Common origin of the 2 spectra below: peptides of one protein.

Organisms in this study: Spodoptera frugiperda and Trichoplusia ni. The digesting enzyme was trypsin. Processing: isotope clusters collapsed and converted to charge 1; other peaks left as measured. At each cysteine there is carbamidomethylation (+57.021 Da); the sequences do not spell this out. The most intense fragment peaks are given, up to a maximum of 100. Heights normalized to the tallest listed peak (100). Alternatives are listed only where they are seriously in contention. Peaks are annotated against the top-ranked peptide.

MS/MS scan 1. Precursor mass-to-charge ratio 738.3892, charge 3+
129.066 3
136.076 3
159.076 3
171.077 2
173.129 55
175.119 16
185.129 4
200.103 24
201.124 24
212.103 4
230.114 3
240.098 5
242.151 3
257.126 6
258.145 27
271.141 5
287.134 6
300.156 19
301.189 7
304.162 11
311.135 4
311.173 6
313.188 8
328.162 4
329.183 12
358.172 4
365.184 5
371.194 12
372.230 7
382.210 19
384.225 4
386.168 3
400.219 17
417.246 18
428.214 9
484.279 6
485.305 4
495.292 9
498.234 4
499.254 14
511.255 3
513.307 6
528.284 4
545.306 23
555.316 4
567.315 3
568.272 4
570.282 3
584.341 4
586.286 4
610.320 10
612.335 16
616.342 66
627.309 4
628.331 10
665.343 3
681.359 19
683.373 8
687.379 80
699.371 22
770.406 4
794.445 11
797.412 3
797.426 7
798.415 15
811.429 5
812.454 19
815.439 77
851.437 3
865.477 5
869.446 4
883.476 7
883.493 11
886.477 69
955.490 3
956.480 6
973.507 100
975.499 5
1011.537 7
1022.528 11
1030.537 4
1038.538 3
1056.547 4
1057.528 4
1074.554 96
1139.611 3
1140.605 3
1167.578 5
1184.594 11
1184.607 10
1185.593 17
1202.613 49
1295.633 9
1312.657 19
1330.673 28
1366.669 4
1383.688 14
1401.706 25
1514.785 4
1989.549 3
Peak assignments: y9+ (973.507); y10+ (1074.554); y6+ (687.379); y7+ (815.439); y8+ (886.477); y5+ (616.342); a2+ (173.129); y11+ (1202.613); y12+ (1330.673); b3+ (258.145); y13+ (1401.706); b2+ (201.124); int. AQ (200.103); y4+ (545.306); b8+ (699.371); y12-H2O+ (1312.657); b5-H2O+ (382.210); b8-H2O+ (681.359); int. ALD (300.156); b9+ (812.454); y3+ (417.246); y11-NH3+ (1185.593); b5+ (400.219); y1+ (175.119); y7-NH3+ (798.415); y13-H2O+ (1383.688); int. QLE (371.194); b4+ (329.183); y2+ (304.162); b10+ (883.493); b9-H2O+ (794.445); b7-H2O+ (610.320); b7+ (628.331); y11-H2O+ (1184.607); b6-H2O+ (495.292); int. LAQ (313.188); a4+ (301.189); y7-H2O+ (797.426); int. QQ (257.126); b6+ (513.307); y9-NH3+ (956.480); b4-H2O+ (311.173); y2-NH3+ (287.134); int. AQA (271.141); b10-H2O+ (865.477); int. AL (185.129); int. AQQ (328.162); y8-NH3+ (869.446); y10-NH3+ (1057.528); y4-NH3+ (528.284); int. QQT (358.172); int. QT-H2O (212.103); int. ALAQ (384.225); y10-H2O+ (1056.547); y14+ (1514.785); int. GA (129.066); b12+ isotope (1140.605); int. QT (230.114); y9-H2O+ (955.490); int. SA (159.076); int. QL (242.151); b12+ (1139.611)
Putative peptide: SLGAALDALAQQTSAQAAQLER, 99%

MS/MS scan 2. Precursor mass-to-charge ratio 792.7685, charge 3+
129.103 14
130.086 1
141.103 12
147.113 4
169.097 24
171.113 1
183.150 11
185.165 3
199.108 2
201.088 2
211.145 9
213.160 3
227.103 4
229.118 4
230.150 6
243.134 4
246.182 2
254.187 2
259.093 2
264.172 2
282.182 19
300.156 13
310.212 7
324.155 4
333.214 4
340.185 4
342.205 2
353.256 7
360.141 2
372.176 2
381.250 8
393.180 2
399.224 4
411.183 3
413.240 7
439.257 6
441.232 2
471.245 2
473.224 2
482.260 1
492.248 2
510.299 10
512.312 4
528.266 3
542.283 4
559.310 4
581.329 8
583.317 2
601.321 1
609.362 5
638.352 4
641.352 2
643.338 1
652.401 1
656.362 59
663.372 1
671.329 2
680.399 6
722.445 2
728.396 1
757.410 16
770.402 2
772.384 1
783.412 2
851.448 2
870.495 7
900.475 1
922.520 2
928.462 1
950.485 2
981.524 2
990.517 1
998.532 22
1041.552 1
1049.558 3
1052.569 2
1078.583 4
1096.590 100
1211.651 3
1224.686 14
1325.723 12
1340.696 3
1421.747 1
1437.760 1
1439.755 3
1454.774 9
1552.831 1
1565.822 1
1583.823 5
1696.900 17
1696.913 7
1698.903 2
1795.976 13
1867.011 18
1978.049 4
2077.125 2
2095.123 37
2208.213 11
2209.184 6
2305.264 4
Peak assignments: y10+ (1096.590); y6+ (656.362); y19+ (2095.123); b2+ (169.097); y18++ (998.532); b3+ (282.182); y17+ (1867.011); y15+ (1696.900); y7+ (757.410); y11+ (1224.686); y1-H2O+ (129.103); y16+ (1795.976); int. VEA (300.156); a2+ (141.103); y12+ (1325.723); int. PI-CO (183.150); y20+ (2208.213); b5+ (510.299); y13+ (1454.774); int. PI (211.145); b6+ (581.329); b4+ (381.250); int. IVEA (413.240); int. PIV (310.212); y8+ (870.495); a4+ (353.256); b7+ (680.399); int. TK (230.150); int. PIVE (439.257); y14+ (1583.823); int. PIVEAV (609.362); y5+ (559.310); y3+ (333.214); y6-H2O+ (638.352); int. PE (227.103); y10-H2O+ (1078.583); y5-NH3+ (542.283); y1+ (147.113); int. PPE (324.155); y21+ (2305.264); int. LE (243.134); int. VEAV (399.224); int. PEI (340.185); int. VE (229.118); y18-H2O+ (1978.049); int. IV (213.160); int. IV-CO (185.165); int. IVE (342.205); int. LEET (473.224); int. PEIT (441.232); int. EA (201.088); int. LEE (372.176); y14-H2O++ (783.412); y9-H2O+ (981.524); b3-H2O+ (264.172); int. EET (360.141); int. EE (259.093); int. TP (199.108); b9+ (922.520); y2+ (246.182); y19-H2O+ (2077.125); a3+ (254.187); int. VLEE (471.245); y12++ (663.372); y13-NH3+ (1437.760); a7+ (652.401); int. AV (171.113); y14-H2O+ (1565.822); y1-NH3+ (130.086)
Putative peptide: APIVEAVLEETKPEITPPESVK, 99%

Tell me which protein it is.
Nesprin-1-like isoform X1 (LOC113497210, A0A7E5VVT2, Trichoplusia ni).